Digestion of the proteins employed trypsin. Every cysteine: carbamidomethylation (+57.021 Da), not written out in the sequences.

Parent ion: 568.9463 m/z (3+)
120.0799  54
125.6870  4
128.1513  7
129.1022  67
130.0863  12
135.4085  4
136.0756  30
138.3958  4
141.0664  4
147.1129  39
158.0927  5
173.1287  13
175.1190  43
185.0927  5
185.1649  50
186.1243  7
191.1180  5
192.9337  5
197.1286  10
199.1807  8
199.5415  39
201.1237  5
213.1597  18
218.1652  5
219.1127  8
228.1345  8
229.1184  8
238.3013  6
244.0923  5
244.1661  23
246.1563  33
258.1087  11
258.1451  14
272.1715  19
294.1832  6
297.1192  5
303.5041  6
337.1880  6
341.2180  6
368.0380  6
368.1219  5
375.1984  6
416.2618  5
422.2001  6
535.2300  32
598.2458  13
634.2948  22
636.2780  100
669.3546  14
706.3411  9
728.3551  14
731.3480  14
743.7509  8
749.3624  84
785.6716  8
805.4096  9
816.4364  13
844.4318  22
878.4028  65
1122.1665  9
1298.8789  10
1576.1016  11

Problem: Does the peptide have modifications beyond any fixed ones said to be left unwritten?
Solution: No, none.

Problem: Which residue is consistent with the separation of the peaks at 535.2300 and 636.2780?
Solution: For a gap of 101.0480, the match is threonine (T), with residue mass 101.0477.

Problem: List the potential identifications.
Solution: IVQEGSNVELTCEAR
Confidence: confident, 99%

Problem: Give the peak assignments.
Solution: 158.0927 y1-NH3, 175.1190 y1, 185.1649 a2, 201.1237 internal-VE-CO, 213.1597 b2, 228.1345 internal-VQ, 229.1184 internal-VE, 246.1563 y2, 258.1087 internal-QE, 341.2180 b3, 375.1984 y3, 535.2300 y4, 636.2780 y5, 728.3551 b7, 731.3480 y6-H2O, 749.3624 y6, 878.4028 y7

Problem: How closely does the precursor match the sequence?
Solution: theoretical_mz=568.9456; error=+1.3 ppm.

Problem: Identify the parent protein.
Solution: Basement membrane-specific heparan sulfate proteoglycan core protein (A0A5K4F322), residues 5733 to 5747 (other genes whose proteins hold it: 1).

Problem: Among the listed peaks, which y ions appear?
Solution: y1, y2, y3, y4, y5, y6 and y7.